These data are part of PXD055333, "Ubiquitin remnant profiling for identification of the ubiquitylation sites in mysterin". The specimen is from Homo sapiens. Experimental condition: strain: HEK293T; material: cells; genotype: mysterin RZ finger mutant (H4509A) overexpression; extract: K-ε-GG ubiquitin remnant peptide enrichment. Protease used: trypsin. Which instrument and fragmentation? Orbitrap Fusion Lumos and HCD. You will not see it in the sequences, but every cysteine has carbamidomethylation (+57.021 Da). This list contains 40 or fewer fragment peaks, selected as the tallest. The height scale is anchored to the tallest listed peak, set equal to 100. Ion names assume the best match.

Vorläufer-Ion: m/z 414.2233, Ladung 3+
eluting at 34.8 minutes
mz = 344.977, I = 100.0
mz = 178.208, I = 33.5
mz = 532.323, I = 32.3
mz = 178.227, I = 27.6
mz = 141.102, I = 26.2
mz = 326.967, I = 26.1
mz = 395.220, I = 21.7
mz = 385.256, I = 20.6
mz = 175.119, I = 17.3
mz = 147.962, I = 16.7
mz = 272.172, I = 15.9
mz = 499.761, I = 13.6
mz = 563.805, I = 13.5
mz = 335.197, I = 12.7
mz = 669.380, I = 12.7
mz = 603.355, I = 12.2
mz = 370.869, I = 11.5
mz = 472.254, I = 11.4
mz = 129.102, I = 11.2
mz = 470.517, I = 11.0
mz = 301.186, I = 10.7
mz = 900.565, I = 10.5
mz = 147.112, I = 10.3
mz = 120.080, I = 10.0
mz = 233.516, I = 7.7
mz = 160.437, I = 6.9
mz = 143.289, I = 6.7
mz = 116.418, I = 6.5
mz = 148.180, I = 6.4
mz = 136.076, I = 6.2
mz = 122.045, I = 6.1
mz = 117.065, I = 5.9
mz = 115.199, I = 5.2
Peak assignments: y1 at 175.119, y2 at 272.172, y3 at 385.256, y4 at 532.323, y5 at 669.380, y5 2+ at 335.197, y8 2+ at 499.761, imm(F) at 120.080
Likeliest peptide: K(gg)NSQHFLPR [99%]
Precursor error: +0.7 ppm | Organism: Homo sapiens | Observed mass: 1239.648 Da | Order not shown by the fragments: N2-Q4